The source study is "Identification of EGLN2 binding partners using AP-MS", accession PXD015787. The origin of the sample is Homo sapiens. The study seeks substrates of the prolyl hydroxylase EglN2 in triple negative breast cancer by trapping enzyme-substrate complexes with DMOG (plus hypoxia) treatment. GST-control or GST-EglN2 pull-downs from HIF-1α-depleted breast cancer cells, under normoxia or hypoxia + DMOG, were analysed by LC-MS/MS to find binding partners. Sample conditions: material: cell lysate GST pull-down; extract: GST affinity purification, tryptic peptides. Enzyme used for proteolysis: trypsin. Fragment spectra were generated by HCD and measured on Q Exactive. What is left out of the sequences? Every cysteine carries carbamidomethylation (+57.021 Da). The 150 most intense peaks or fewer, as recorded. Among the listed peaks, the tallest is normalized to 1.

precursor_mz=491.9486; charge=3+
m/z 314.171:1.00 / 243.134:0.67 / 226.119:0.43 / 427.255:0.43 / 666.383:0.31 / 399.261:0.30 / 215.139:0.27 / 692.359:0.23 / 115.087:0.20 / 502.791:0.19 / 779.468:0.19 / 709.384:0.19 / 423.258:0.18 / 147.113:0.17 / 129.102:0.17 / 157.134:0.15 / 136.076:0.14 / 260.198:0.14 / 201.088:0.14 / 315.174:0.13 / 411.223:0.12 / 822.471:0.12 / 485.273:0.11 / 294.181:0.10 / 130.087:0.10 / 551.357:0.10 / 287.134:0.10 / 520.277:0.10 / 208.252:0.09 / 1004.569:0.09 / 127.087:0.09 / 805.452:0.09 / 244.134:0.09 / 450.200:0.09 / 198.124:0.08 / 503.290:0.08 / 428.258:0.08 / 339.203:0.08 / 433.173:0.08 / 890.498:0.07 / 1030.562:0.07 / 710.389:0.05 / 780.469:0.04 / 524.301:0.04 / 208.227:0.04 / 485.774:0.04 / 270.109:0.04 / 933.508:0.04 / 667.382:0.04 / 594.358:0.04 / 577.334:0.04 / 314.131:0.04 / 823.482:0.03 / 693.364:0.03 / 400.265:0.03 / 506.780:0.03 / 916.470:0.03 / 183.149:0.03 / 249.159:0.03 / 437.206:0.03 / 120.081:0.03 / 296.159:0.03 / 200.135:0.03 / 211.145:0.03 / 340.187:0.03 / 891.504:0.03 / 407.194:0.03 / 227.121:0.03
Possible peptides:
  IEAIPQIDK[Carbamyl]YLK (prob. 90%)
Mods: carbamylation on K9
Calculated monoisotopic mass: 1472.8239 Da
Error: +0.1 ppm
Intensity explained: 70%
Protein match: Glutathione S-transferase class-mu 26 kDa isozyme (P08515)
Precursor neutral mass: 1472.824 Da
Peak labels:
147.113	y1
260.198	y2
423.258	y3
594.358	y4
709.384	y5
822.471	y6
243.134	b2
314.171	b3
427.255	b4
524.301	b5
129.102	y1-H2O
130.087	y1-NH3
577.334	y4-NH3
692.359	y5-NH3
805.452	y6-NH3
933.508	y7-NH3
1030.562	y8-NH3
296.159	b3-H2O
215.139	a2
399.261	a4
183.149	int(IP-CO)
198.124	int(PQ-CO)
201.088	int(EA)
211.145	int(IP)
226.119	int(PQ)
287.134	int(DK[Carbamyl])
339.203	int(IPQ)
411.223	int(EAIP)
450.200	int(DK[Carbamyl]Y)
136.076	immonium Y
227.121	int(PQ)+i
315.174	b3+i
400.265	a4+i
428.258	b4+i
693.364	y5-NH3+i
710.389	y5+i